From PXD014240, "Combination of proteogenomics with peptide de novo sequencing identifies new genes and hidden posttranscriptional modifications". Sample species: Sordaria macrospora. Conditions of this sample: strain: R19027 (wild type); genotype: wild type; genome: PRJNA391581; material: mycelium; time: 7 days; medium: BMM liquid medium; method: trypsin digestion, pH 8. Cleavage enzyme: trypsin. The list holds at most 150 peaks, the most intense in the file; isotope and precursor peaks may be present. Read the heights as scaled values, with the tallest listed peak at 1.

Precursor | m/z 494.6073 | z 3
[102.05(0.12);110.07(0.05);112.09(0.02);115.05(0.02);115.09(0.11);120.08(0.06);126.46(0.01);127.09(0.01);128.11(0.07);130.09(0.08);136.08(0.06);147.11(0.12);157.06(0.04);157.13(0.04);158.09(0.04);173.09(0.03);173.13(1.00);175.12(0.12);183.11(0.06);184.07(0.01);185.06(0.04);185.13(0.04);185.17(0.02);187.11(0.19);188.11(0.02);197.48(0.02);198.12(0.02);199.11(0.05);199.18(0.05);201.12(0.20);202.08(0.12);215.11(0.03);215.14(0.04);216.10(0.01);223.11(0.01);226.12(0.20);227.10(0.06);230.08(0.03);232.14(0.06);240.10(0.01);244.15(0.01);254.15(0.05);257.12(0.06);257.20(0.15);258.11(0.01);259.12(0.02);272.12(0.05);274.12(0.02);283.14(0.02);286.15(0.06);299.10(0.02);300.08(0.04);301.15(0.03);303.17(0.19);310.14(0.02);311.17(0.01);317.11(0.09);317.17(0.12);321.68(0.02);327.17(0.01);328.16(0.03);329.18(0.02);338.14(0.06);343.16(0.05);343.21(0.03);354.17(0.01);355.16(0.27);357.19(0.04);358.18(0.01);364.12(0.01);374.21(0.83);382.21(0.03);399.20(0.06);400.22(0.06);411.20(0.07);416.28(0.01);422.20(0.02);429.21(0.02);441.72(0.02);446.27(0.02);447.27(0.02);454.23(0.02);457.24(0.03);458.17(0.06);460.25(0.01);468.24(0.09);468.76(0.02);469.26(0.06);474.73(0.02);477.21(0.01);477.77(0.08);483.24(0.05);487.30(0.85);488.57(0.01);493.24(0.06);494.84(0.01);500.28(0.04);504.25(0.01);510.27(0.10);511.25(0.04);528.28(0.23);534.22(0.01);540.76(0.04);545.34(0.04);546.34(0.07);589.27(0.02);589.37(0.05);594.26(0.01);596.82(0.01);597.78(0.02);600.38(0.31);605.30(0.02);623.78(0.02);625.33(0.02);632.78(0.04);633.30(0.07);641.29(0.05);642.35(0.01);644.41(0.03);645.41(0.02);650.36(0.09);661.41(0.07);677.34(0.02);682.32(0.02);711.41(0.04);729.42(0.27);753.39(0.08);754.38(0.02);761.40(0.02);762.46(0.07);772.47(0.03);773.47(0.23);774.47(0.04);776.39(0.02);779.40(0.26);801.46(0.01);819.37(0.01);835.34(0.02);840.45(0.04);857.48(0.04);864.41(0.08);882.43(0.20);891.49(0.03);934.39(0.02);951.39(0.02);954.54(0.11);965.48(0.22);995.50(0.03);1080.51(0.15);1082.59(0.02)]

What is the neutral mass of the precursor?
Result 1480.800 Da; calc: (m/z − 1.00728) × 3.

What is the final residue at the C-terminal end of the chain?
Residue: arginine (R).

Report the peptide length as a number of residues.
Length: 15 residues.

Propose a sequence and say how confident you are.
VTAQGAPQELIAAGR (99%)

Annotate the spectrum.
102.05 → imm. E
112.09 → imm. R-NH3
157.13 → int. IA-CO
158.09 → y1-NH3
173.09 → int. TA
173.13 → a2
175.12 → y1
183.11 → b2-H2O
185.13 → int. IA
198.12 → int. PQ-CO
201.12 → b2
215.11 → y2-NH3
226.12 → int. PQ
232.14 → y2
240.10 → int. QE-H2O
244.15 → y5(2+)
254.15 → b3-H2O
257.12 → int. AQG
258.11 → int. QE
283.14 → int. TAQ-H2O
286.15 → y3-NH3
301.15 → int. TAQ
303.17 → y3
355.16 → int. PQE
357.19 → y4-NH3
374.21 → y4
382.21 → b4-H2O
400.22 → b4
457.24 → b5
468.76 → y9-H2O(2+)
469.26 → y9-NH3(2+)
477.77 → y9(2+)
487.30 → y5
500.28 → a6
510.27 → b6-H2O
511.25 → b6-NH3
528.28 → b6
596.82 → y12-H2O(2+)
600.38 → y6
625.33 → b7
711.41 → y7-H2O
729.42 → y7
753.39 → b8
840.45 → y8-NH3
857.48 → y8
864.41 → b9-H2O
882.43 → b9
954.54 → y9
995.50 → b10
1082.59 → y11

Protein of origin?
ATP-dependent bile acid permease (SMACR_03122, A0A8S8ZWK8), residues 926 to 940.

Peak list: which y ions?
y1, y2, y3, y4, y5, y6, y7, y8, y9 and y11.